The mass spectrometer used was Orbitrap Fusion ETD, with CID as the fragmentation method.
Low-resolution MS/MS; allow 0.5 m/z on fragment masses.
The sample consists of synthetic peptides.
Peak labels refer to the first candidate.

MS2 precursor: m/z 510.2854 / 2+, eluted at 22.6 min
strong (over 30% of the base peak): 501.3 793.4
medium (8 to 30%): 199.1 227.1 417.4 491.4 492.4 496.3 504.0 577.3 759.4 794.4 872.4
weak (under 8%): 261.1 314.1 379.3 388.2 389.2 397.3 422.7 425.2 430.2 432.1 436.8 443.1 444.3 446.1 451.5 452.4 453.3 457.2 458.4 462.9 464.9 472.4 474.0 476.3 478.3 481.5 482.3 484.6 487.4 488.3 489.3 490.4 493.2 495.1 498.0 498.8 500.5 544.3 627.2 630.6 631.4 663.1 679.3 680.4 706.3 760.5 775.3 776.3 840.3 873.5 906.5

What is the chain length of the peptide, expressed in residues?
The peptide has 9 residues.

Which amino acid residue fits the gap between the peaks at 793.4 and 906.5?
The gap amounts to 113.1; the matching residue is leucine or isoleucine (L/I) at residue mass 113.1.

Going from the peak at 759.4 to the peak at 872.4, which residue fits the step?
The gap comes to 113.0. The residue that fits is leucine or isoleucine (L/I), residue mass 113.1.

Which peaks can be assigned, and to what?
y2 261.1; y3 389.2; y4 476.3; y5 577.3; y6 706.3; y7 793.4; y8 906.5; b2 227.1; b3 314.1; b4 443.1; b5 544.3; b6 631.4; b7 759.4; b8 872.4; y7-H2O 775.3; b4-H2O 425.2; a2 199.1; precursor-H2O++ 501.3; b7 13C 760.5; y7 13C 794.4; b8 13C 873.5

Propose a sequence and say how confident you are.
IISETSKIE (confident)

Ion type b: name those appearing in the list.
b2, b3, b4, b5, b6, b7 and b8.

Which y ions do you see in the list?
y2, y3, y4, y5, y6, y7 and y8.

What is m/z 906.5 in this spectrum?
The identity of the m/z 906.5 peak is y8: the last 8 residues (ISETSKIE), charge 1+.